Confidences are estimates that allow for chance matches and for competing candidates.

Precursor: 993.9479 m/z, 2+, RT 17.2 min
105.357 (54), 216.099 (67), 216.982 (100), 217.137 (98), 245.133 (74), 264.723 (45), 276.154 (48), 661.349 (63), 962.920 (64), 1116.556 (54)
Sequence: MISQVNC(+57.02)YNTDGQTVEK
How sure: 60%
Alternatives: something unlisted - 40%
Precursor neutral mass: 1985.881 Da
Ion assignments:
105.357 54 none
216.099 67 internal SQ
216.982 100 none
217.137 98 a2
245.133 74 b2
264.723 45 none
276.154 48 y2
661.349 63 y6
962.920 64 none
1116.556 54 none

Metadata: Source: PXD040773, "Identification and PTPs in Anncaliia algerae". In terms of species, the sample is from Anncaliia algerae. Conditions of this sample: material: purified polar tubes from germinated spores; extract: sequential extract: 2.5% SDS, then 2.5% SDS with 100 mM DTT. The peptides come from proteins digested with trypsin. Instrument used: Q Exactive HF. Fragmentation used: HCD.